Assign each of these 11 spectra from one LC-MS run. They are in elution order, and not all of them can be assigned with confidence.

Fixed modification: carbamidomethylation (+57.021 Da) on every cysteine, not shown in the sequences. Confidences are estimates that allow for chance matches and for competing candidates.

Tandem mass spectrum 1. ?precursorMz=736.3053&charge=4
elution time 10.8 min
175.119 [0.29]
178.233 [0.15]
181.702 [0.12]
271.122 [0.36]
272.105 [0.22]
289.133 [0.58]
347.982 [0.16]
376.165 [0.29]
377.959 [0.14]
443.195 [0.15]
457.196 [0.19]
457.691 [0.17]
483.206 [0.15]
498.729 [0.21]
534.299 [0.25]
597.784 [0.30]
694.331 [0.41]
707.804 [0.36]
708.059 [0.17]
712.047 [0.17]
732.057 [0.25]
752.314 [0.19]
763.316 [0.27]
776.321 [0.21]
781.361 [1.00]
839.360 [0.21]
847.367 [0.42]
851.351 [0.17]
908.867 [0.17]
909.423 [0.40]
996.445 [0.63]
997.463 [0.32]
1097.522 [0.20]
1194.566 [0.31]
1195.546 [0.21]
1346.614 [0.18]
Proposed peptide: CKSPTSDHVNGHCTS[Phospho]PTSQSCSSGKR
Conf.: fairly confident
Other candidates: CKSPTSDHVNGHCT[Phospho]SPTSQSCSSGKR - doubtful
Formula: C110H181N40O47PS3
Monoisotopic mass: 2941.1903 Da
Cleavages seen: 13 of 25
Protein: Syntaxin-binding protein 5-like (Stxbp5l, Q5DQR4)
Taxon: Mus musculus
What each peak is (top candidate):
- 175.119: y1+
- 271.122: b2-H2O+
- 272.105: b2-NH3+
- 289.133: b2+
- 376.165: b3+
- 457.196: b8++
- 498.729: y9++
- 534.299: y5+
- 597.784: y11++
- 694.331: y6+
- 732.057: p-NH3++++
- 776.321: b7+
- 781.361: y7+
- 908.867: y16++
- 909.423: y8+
- 996.445: y9+
- 1097.522: y10+
- 1194.566: y11+

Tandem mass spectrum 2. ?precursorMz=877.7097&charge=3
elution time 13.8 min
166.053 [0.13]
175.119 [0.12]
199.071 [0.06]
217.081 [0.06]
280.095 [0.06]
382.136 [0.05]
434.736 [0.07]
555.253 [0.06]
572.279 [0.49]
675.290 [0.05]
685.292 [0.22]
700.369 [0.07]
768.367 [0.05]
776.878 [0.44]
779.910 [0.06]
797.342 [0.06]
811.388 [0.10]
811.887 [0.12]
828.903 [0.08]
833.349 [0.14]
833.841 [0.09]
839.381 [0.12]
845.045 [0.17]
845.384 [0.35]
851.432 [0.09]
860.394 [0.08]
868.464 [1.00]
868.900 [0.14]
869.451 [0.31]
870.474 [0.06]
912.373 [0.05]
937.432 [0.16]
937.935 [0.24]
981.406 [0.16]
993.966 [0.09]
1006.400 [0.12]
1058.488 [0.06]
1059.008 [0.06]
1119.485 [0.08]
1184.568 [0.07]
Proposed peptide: GGSSEELHDS[Phospho]PRDNSDPAKPGNER
Conf.: fairly confident
Formula: C101H160N35O46P
Monoisotopic mass: 2630.0994 Da
Cleavages seen: 8 of 23
Protein: Hepatoma-derived growth factor-related protein 2 (Hdgfl2, Q3UMU9)
Taxon: Mus musculus
What each peak is:
- 175.119: y1+
- 199.071: internal-SE-H2O
- 217.081: internal-SE
- 434.736: y8++
- 555.253: y5-NH3+
- 572.279: y5+
- 675.290: b13-H3PO4++
- 685.292: internal-PRDNSD
- 700.369: y6+
- 768.367: y14-NH3++
- 776.878: y14++
- 797.342: b8+
- 811.388: y15-H3PO4++
- 811.887: y15-H3PO4++ iso1
- 833.349: b16-H3PO4++
- 845.045: p-H3PO4+++
- 845.384: p-H3PO4+++ iso1
- 851.432: y8-NH3+
- 868.464: y8+
- 868.900: y16-H3PO4++
- 912.373: b9+
- 937.432: y17-H3PO4++
- 937.935: y17-H3PO4++ iso1
- 993.966: y18-H3PO4++
- 1184.568: y11+

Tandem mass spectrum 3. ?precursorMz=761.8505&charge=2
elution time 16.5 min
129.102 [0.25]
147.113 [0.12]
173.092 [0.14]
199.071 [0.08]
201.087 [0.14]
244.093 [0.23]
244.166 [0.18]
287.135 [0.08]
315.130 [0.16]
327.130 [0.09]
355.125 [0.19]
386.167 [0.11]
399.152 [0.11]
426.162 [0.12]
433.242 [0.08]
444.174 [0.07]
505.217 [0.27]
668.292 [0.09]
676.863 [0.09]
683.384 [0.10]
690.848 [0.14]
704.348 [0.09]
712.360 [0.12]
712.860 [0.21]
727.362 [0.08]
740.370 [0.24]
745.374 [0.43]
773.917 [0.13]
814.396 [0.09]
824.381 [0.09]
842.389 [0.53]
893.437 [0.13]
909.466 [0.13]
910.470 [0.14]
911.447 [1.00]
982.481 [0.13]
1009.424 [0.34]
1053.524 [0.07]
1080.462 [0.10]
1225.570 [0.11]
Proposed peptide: T[Phospho]STQENVHLSQAK
Conf.: tentative
Other candidates: TS[Phospho]TQENVHLSQAK - doubtful; TST[Phospho]QENVHLSQAK - doubtful
Protein: Membrane-bound glycerophospholipid O-acyltransferase 2 (Mboat2, Q8R3I2)
Taxon: Mus musculus
What each peak is (top candidate):
- 129.102: y1-H2O+
- 147.113: y1+
- 433.242: y4+
- 683.384: y6+
- 712.860: p-H3PO4++

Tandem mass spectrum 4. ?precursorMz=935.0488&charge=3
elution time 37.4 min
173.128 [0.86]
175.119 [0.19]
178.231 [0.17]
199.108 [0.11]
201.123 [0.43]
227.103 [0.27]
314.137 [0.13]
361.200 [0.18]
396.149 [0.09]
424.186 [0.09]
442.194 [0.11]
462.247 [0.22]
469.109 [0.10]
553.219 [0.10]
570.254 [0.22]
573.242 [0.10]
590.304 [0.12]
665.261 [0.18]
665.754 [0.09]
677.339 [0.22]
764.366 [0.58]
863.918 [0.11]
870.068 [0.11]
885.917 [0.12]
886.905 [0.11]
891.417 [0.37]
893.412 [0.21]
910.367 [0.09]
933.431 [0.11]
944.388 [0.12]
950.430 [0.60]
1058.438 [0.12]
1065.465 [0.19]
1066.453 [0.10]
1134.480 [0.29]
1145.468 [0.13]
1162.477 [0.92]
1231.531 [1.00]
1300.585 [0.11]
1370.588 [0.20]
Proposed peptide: SLEPESQQSSAENSPS[Phospho]DGESSQTWR
Conf.: confident
Formula: C109H168N33O52P
Monoisotopic mass: 2802.1254 Da
Cleavages seen: 11 of 24
Protein: Protein HID1 (Hid1, Q8R1F6)
Taxon: Mus musculus
What each peak is:
- 173.128: a2+
- 175.119: y1+
- 199.108: internal-EP-CO
- 201.123: b2+
- 227.103: internal-EP
- 314.137: internal-PES
- 361.200: y2+
- 442.194: internal-PESQ
- 462.247: y3+
- 570.254: internal-PESQQ
- 590.304: y4+
- 665.261: y11++
- 677.339: y5+
- 764.366: y6+
- 893.412: y7+
- 950.430: y8+
- 1065.465: y9+
- 1134.480: y10-H3PO4+
- 1231.531: y11-H3PO4+
- 1370.588: b13-NH3+

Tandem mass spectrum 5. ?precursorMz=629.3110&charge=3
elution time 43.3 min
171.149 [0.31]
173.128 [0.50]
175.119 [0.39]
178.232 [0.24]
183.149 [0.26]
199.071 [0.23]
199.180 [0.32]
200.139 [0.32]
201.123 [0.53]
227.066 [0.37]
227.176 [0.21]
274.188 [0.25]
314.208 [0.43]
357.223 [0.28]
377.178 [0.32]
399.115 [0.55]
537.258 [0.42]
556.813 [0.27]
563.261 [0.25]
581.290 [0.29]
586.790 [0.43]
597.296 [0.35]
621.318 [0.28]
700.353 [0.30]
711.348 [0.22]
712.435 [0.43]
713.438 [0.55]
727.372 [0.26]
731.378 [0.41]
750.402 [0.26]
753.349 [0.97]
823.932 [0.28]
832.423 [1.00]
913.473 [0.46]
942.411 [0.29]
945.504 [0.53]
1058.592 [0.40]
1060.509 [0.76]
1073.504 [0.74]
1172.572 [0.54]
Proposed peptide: IVNGSGWVSY[Phospho]QLLDVR
Conf.: fairly confident
Formula: C82H129N22O27P
Monoisotopic mass: 1884.9135 Da
Cleavages seen: 4 of 15
Protein: Intercellular adhesion molecule 4 (Icam4, Q9ERM2)
Taxon: Mus musculus
What each peak is:
- 175.119: y1+
- 274.188: y2+
- 537.258: y8++
- 586.790: y9++
- 1073.504: y8+
- 1172.572: y9+

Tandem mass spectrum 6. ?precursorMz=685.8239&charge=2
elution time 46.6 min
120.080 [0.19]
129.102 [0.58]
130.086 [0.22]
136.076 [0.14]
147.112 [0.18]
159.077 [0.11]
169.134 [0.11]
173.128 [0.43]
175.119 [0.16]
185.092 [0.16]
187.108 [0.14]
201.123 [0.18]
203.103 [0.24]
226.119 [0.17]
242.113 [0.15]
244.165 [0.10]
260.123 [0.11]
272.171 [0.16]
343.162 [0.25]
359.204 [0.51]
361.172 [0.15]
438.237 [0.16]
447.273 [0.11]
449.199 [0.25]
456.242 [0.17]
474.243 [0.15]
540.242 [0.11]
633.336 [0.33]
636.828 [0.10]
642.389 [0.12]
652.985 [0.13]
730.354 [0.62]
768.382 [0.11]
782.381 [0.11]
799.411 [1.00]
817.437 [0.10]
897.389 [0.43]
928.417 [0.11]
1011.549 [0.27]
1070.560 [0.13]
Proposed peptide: TTGTLPS[Phospho]PQNFK
Conf.: confident
Formula: C57H92N15O22P
Monoisotopic mass: 1369.6279 Da
Cleavages seen: 6 of 11
Protein: MAGUK p55 subfamily member 3 (Mpp3, O88910)
Taxon: Mus musculus
What each peak is:
- 120.080: Imm-F
- 129.102: y1-H2O+
- 130.086: y1-NH3+
- 147.112: y1+
- 159.077: internal-TG
- 185.092: b2-H2O+
- 203.103: b2+
- 226.119: internal-PQ
- 242.113: b3-H2O+
- 260.123: b3+
- 343.162: b4-H2O+
- 361.172: b4+
- 449.199: y7++
- 456.242: b5-H2O+
- 633.336: y5+
- 636.828: p-H3PO4++
- 799.411: y7-H3PO4+
- 897.389: y7+
- 1070.560: y10-H3PO4+

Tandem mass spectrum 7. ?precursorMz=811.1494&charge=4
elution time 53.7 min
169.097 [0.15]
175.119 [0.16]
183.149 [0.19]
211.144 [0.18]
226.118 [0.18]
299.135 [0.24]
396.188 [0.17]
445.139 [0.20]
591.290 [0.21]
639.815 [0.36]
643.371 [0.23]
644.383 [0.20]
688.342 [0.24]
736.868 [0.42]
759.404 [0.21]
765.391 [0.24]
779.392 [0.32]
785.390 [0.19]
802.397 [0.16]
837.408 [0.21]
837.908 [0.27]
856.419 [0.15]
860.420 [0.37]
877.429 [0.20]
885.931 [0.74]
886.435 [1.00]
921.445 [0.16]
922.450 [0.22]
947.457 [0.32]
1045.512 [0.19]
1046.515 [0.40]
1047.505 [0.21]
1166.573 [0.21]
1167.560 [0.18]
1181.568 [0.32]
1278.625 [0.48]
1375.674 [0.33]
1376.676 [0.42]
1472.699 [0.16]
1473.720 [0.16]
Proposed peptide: LPPSS[Phospho]PQKLADVSAPSGGPPPPHSPYSGPPSR
Conf.: leaning
Other candidates: LPPS[Phospho]SPQKLADVSAPSGGPPPPHSPYSGPPSR - doubtful; LPPSSPQKLADVS[Phospho]APSGGPPPPHSPYSGPPSR - doubtful
Protein: SRC kinase signaling inhibitor 1 (Srcin1, Q9QWI6)
Taxon: Mus musculus
What each peak is (top candidate):
- 169.097: internal-AP
- 175.119: y1+
- 183.149: a2+
- 211.144: b2+
- 226.118: internal-PQ
- 299.135: internal-PSGG
- 396.188: internal-PSGGP
- 591.290: y11++
- 639.815: y12++
- 688.342: y13++
- 736.868: y14++
- 837.408: y17++
- 837.908: y17++ iso1
- 860.420: y8+
- 885.931: y18++
- 886.435: y18++ iso1
- 921.445: y19++
- 947.457: y9+
- 1181.568: y11+
- 1278.625: y12+
- 1375.674: y13+
- 1376.676: y13+ iso1

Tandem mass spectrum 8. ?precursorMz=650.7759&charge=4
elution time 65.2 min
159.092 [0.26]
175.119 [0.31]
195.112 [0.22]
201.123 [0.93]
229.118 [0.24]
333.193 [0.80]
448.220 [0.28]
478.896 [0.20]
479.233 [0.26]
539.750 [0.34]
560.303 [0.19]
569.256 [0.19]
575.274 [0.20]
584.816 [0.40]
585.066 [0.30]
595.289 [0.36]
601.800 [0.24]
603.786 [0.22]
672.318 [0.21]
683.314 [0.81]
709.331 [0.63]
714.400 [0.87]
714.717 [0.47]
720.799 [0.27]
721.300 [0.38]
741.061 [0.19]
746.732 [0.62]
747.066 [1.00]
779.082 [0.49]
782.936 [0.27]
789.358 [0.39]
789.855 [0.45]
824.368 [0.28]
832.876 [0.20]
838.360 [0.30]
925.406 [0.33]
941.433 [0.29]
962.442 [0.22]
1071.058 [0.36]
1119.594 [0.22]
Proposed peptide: DLQRPDSEHAFS[Phospho]PDSENFDWK
Conf.: confident
Formula: C110H155N30O42P
Monoisotopic mass: 2599.0653 Da
Cleavages seen: 9 of 20
Protein: Adenomatous polyposis coli protein (Apc, B2RUG9)
Taxon: Mus musculus
What each peak is:
- 159.092: Imm-W
- 201.123: a2+
- 229.118: b2+
- 333.193: y2+
- 448.220: y3+
- 539.750: b9++
- 575.274: b10++
- 595.289: y4+
- 683.314: b12-H3PO4++
- 709.331: y5+
- 789.358: b14-H3PO4++
- 789.855: b14-H3PO4++ iso1
- 832.876: b15-H3PO4++
- 925.406: y7+
- 941.433: b8+

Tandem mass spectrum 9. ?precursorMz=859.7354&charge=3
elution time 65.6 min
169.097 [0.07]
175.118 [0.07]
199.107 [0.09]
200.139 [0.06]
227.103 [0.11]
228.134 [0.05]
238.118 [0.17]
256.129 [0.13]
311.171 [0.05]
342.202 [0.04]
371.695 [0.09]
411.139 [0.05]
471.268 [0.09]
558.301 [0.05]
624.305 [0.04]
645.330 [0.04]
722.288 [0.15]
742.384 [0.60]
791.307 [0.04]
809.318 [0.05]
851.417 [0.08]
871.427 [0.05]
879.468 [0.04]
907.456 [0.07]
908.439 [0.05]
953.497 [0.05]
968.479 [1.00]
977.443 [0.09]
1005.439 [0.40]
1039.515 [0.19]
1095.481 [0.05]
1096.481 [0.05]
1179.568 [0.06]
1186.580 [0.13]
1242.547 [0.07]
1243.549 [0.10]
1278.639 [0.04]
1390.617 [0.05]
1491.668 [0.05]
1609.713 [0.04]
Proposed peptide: SRS[Phospho]PVDSPVPASMFAPEPSSPGAAR
Conf.: fairly confident
Other candidates: S[Phospho]RSPVDSPVPASMFAPEPSSPGAAR - doubtful
Formula: C107H170N31O39PS
Monoisotopic mass: 2576.1731 Da
Cleavages seen: 13 of 24
Protein: GTP-binding protein 1 (Gtpbp1, O08582)
Taxon: Mus musculus
What each peak is (top candidate):
- 169.097: internal-PA
- 175.118: y1+
- 199.107: internal-PE-CO
- 227.103: internal-PE
- 238.118: internal-PAS-H2O
- 256.129: internal-PAS
- 371.695: y8++
- 411.139: b3+
- 471.268: y5+
- 558.301: y6+
- 624.305: b6-H3PO4+
- 645.330: y7+
- 722.288: b6+
- 742.384: y8+
- 791.307: b7-H2O+
- 809.318: b7+
- 871.427: y9+
- 907.456: b9-H3PO4+
- 968.479: y10+
- 977.443: a9+
- 1005.439: b9+
- 1039.515: y11+
- 1186.580: y12+
- 1242.547: b12-H2O+
- 1243.549: b12-H2O+ iso1
- 1609.713: b15+

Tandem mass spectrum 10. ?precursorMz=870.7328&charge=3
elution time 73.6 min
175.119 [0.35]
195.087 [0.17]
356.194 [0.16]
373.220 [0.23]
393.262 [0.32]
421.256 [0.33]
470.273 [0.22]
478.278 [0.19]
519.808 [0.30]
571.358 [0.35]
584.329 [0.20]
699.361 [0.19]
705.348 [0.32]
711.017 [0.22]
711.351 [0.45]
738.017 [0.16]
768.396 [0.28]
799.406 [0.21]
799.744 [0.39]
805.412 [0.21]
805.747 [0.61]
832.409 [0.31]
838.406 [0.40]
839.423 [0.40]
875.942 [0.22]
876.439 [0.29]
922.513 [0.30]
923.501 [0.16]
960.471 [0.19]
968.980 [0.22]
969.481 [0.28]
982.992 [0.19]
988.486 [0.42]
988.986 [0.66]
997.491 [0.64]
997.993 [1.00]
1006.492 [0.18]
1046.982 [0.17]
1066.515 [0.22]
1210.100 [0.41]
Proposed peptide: GLLHGWS[Phospho]QSS[Phospho]TEEVPRDVVPTR
Conf.: doubtful
Other candidates: GLLHGWS[Phospho]QS[Phospho]STEEVPRDVVPTR - doubtful; GLLHGWSQS[Phospho]S[Phospho]TEEVPRDVVPTR - doubtful; GLLHGWS[Phospho]QSST[Phospho]EEVPRDVVPTR - doubtful
What each peak is (top candidate):
- 175.119: y1+
- 356.194: y3-NH3+
- 373.220: y3+
- 393.262: a4+
- 421.256: b4+
- 470.273: y8++
- 478.278: b5+
- 519.808: y9++
- 571.358: y5+
- 584.329: y10++
- 922.513: y8-NH3+

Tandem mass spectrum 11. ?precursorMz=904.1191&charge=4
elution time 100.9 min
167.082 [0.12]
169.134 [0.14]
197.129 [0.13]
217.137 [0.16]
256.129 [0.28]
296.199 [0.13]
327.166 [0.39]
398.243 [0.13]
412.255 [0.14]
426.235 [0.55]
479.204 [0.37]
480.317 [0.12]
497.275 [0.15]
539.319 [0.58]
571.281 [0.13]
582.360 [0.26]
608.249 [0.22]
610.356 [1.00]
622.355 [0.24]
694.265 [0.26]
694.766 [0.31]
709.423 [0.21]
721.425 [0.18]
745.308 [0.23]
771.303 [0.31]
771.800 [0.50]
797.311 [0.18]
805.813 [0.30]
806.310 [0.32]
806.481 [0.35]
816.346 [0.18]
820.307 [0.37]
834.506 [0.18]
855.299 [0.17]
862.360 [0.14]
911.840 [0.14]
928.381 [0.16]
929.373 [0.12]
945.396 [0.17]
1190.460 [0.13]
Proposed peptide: SSVSDLVNSLTSEMLMLS[Phospho]PGS[Phospho]EEDEAHEGCSR
Conf.: doubtful
Other candidates: SS[Phospho]VSDLVNSLTSEMLMLSPGS[Phospho]EEDEAHEGCSR - doubtful; S[Phospho]SVSDLVNSLTSEMLMLSPGS[Phospho]EEDEAHEGCSR - doubtful; SSVS[Phospho]DLVNSLTSEMLMLSPGS[Phospho]EEDEAHEGCSR - doubtful
What each peak is (top candidate):
- 256.129: b3-H2O+
- 479.204: y4+
- 608.249: y5+
- 694.265: y12-H3PO4++
- 694.766: y12-H3PO4++ iso1
- 745.308: y6+
- 771.303: y14-H3PO4++
- 771.800: y14-H3PO4++ iso1
- 816.346: y7+
- 945.396: y8+

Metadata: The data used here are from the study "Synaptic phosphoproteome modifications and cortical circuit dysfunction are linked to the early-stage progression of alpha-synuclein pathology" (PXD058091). The analysed material came from Mus musculus. Recorded for this sample: strain: C57; material: sensorimotor cortex homogenate; treatment: alpha-synuclein preformed fibrils; time: 3 months post-injection; extract: phosphopeptide enrichment (PolyMAC). Proteins were proteolysed with trypsin. Which instrument and fragmentation? Orbitrap Fusion Lumos and HCD.